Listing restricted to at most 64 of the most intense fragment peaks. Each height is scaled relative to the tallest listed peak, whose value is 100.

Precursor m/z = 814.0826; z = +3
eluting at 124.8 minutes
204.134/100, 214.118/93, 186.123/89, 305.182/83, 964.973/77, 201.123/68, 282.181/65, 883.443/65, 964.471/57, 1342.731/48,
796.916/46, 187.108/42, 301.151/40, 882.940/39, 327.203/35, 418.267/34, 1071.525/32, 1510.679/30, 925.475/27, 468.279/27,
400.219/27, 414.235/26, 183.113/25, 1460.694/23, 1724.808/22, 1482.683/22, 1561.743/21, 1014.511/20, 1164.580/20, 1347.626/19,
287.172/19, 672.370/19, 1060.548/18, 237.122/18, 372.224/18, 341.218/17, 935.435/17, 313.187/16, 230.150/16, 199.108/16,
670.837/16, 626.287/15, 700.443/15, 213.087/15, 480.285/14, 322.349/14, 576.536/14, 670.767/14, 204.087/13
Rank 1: ISVNVYGDSYPLRVENSELTGK (0.90)
Mods: none; Chemical formula: C107H170N28O37; Calculated mass: 2439.2282 Da; Precursor error: -0.9 ppm; Intensity explained: 65%; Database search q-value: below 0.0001; Protein match: Cell division protein ZapA (CT0732, Q8KEF7); Species: Chlorobaculum tepidum; Measured neutral mass: 2439.226 Da; Residues whose order the peaks leave open: I1-S2, V3-N4, G7-D8, S9-Y10, P11-E18, G21-K22
Peak assignments:
204.13 y(2)
305.18 y(3)
418.27 y(4)
1342.73 y(12)
796.92 y(14)++
882.94 y(16)++
964.47 y(17)++
201.12 b(2)
414.24 b(4)
186.12 y(2)-H2O
187.11 y(2)-NH3
287.17 y(3)-H2O
183.11 b(2)-H2O
282.18 b(3)-H2O
214.12 VN internal
301.15 SVN internal
313.19 VNV internal
400.22 SVNV internal
883.44 y(16)++ isotope
964.97 y(17)++ isotope

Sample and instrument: The sample is from Chlorobaculum tepidum TLS. Experimental condition: material: whole cell lysate; time: 40 hours post incubation. Enzyme: trypsin. Precursor fragmentation: HCD.